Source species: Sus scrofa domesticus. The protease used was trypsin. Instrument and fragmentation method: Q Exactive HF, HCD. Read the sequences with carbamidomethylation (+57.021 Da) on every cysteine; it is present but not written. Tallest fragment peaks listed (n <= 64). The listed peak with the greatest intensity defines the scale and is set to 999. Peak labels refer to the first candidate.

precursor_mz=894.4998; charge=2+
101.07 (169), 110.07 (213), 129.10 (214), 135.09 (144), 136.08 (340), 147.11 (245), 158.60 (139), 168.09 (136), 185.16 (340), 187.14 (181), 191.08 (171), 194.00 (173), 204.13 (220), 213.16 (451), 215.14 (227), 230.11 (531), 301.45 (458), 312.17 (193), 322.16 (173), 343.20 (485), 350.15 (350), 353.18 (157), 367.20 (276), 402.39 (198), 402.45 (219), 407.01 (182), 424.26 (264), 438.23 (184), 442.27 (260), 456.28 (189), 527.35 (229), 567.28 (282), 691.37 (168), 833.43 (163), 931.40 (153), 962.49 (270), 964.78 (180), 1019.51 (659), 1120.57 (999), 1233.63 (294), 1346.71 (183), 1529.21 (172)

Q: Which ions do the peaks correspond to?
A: 147.11 y1; 204.13 y2; 367.20 y3; 438.23 y4; 567.28 y5; 962.49 y9; 1019.51 y10; 1120.57 y11; 1233.63 y12; 1346.71 y13; 213.16 b2; 442.27 b4; 129.10 y1-H2O; 424.26 b4-H2O; 185.16 a2; 187.14 int. LT-CO; 215.14 int. LT; 230.11 int. TQ; 343.20 int. LTQ; 456.28 int. LTQL; 101.07 immonium Q; 136.08 immonium Y

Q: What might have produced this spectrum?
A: VLTQLITGPNAIEAYGK (near certain)

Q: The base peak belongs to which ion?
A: The signal at m/z 1120.57 is annotated y11: the last 11 residues (TGPNAIEAYGK), charge 1+.

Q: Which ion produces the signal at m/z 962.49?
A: The peak at m/z 962.49 belongs to y9, i.e. the last 9 residues (PNAIEAYGK), charge 1+.

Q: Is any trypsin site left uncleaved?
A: No site was missed.